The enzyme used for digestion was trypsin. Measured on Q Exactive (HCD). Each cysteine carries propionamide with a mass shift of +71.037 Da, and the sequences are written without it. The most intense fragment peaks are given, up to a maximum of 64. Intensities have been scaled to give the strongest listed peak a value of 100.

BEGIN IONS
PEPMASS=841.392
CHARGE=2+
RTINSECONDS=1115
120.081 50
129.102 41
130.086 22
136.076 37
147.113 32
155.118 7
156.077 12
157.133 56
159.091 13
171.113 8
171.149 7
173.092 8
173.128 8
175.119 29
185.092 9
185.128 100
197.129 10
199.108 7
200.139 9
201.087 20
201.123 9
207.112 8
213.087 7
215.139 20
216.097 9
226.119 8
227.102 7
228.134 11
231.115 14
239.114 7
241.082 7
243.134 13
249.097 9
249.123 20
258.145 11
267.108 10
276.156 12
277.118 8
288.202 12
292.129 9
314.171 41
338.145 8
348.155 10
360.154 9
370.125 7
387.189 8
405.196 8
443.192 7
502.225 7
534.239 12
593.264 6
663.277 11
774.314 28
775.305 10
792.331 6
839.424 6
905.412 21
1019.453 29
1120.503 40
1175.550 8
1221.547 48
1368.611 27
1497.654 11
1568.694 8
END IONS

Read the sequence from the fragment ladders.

For precursor m/z 841.392 and charge 2+: neutral mass 1680.769 Da.

Here is the y series, read from the C-terminus and starting from water plus a proton (19.018):
y1 147.113: +128.095 = K
y2 276.156: +129.043 = E
y3 405.196: +129.040 = E
y4 534.239: +129.043 = E
y5 663.277: +129.038 = E
y6 792.331: +129.054 = a mass that would fit E
y7 905.412: +113.081 = L/I
y8 1019.453: +114.041 = N
y9 1120.503: +101.050 = T
y10 1221.547: +101.044 = T
y11 1368.611: +147.064 = F
y12 1497.654: +129.043 = E
y13 1568.694: +71.040 = A
What remains between the final y ion and the whole peptide (MH+)? 113.08 = L/I

The b ladder begins at 1.007 (a proton) and is read from the N-terminus:
b2 185.128: +184.121 = tentatively A + L/I, order unknown
b3 314.171: +129.043 = E

These singly charged ions give only part of the sequence: LAEFTTNL(129.054 Da)EEEEK. L stands for leucine or isoleucine, which have the same mass.

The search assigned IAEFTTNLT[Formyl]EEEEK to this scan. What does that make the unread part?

T[Formyl] weighs 129.043, for the gap of 129.054.
Calculated mass 1680.773 Da; observed 1680.769 Da.

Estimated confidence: 90%
Fragment matches:
m/z 120.081: Imm-F
m/z 129.102: y1-18
m/z 130.086: y1-17
m/z 147.113: y1
m/z 157.133: a2
m/z 173.092: int AE-28
m/z 185.128: b2
m/z 200.139: int NL-28
m/z 201.087: int AE
m/z 215.139: int LT[Formyl]-28
m/z 216.097: int TN
m/z 228.134: int NL
m/z 231.115: int FT-18
m/z 243.134: int LT[Formyl]
m/z 249.123: int FT
m/z 258.145: y2-18
m/z 276.156: y2
m/z 277.118: int EF
m/z 314.171: b3
m/z 348.155: int AEF
m/z 387.189: y3-18
m/z 405.196: y3
m/z 534.239: y4
m/z 663.277: y5
m/z 774.314: y6-18
m/z 775.305: y6-17
m/z 792.331: y6
m/z 905.412: y7
m/z 1019.453: y8
m/z 1120.503: y9
m/z 1221.547: y10
m/z 1368.611: y11
m/z 1497.654: y12
m/z 1568.694: y13